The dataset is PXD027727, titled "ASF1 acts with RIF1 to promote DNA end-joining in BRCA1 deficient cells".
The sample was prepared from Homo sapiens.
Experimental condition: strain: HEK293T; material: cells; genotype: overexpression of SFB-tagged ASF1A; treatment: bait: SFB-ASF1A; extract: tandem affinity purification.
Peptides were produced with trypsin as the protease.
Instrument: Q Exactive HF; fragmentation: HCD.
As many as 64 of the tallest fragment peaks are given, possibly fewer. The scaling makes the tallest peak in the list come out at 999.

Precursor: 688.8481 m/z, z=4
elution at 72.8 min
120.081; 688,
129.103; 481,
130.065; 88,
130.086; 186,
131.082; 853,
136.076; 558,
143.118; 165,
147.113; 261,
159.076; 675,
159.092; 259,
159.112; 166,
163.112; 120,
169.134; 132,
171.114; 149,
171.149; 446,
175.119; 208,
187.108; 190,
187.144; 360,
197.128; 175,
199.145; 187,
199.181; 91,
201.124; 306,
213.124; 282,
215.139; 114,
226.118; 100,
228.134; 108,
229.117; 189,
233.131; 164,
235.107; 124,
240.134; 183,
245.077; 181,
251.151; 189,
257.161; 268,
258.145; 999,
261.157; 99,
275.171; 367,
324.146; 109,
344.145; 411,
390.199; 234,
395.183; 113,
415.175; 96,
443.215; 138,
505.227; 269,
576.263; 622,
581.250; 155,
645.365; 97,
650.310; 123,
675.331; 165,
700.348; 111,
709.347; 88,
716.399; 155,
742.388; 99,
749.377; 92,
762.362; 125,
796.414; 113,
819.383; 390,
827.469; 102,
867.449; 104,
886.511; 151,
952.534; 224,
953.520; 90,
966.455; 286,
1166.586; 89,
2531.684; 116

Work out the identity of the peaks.
147.113 y1; 275.171 y2; 390.199 y3; 505.227 y4; 576.263 y5; 675.331 y6; 762.362 y7; 819.383 y8; 966.455 y9; 159.076 b2; 258.145 b3; 700.348 b7; 129.103 y1-H2O; 130.086 y1-NH3; 257.161 y2-H2O; 240.134 b3-H2O; 131.082 a2; 143.118 internal AV-CO; 159.112 internal SV-CO; 171.114 internal AV; 171.149 internal VV-CO; 187.108 internal SV; 199.145 internal VV; 201.124 internal SL; 229.117 internal VE; 245.077 internal ED; 251.151 internal HL; 324.146 internal WH; 344.145 internal VED; 395.183 internal AWH; 443.215 internal VVED; 120.081 immonium F; 159.092 immonium W

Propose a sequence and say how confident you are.
SAVVEDVAWHLLHESLFGSVADDQK [0.99]

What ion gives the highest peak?
The ion b3 gives the peak at m/z 258.145; it corresponds to the first 3 residues (SAV), charge 1+.

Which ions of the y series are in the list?
y1, y2, y3, y4, y5, y6, y7, y8 and y9.